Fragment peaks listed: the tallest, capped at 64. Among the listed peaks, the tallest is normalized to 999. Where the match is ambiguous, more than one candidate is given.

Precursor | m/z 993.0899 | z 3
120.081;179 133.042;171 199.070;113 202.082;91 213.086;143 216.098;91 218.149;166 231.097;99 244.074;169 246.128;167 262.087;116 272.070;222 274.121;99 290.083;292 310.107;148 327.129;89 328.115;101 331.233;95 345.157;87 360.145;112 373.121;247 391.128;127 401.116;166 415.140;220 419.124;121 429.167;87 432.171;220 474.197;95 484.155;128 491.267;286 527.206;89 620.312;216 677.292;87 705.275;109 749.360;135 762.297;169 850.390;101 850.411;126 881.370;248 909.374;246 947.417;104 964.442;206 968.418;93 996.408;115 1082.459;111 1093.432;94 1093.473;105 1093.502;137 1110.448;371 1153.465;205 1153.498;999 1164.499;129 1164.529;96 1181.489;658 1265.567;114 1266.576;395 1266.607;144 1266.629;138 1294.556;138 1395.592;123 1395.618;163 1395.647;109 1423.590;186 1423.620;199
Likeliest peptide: C(+57.02)DRWSGFSGGAIEC(+57.02)ETAENTEEC(+57.02)IAK
Chance of being right: 99%
Mods: carbamidomethylation on C1, carbamidomethylation on C14 and carbamidomethylation on C23
Monoisotopic mass: 2976.2324 Da
Matched intensity: 65%
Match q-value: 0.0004
Protein: Serotransferrin (TF, Q29443)
Precursor neutral mass: 2976.248 Da
Order not fixed by the main ion series: C1-R3, W4-S5, C14-E15, A25-K26
Fragment ions:
1181.489	b11
1266.576	a12
1110.448	b10
290.083	int EC(+57.02)
491.267	y4
881.370	a7
373.121	int C(+57.02)ET-H2O
909.374	b7
272.070	int EC(+57.02)-H2O
415.140	b3-NH3
432.171	b3
620.312	y5
964.442	y8
1423.620	b13
120.081	imm. F
133.042	a1
762.297	b6
218.149	y2
401.116	int EC(+57.02)E-H2O
1395.618	a13
213.086	int ET-H2O
1294.556	b12
749.360	y6
391.128	int C(+57.02)ET
419.124	int EC(+57.02)E
262.087	int EC(+57.02)-CO
996.408	b8
1265.567	y11
705.275	b5
1093.473	y9
947.417	y8-NH3
850.390	y7
231.097	int ET
274.121	int WS
1164.529	y10
331.233	y3
1093.432	b10-NH3
202.082	int SGG
216.098	int NT
527.206	b9 2+

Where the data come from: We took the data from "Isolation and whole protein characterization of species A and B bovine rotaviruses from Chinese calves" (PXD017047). Biological source: Bos taurus. The digestion used trypsin. Instrument used: TripleTOF 5600.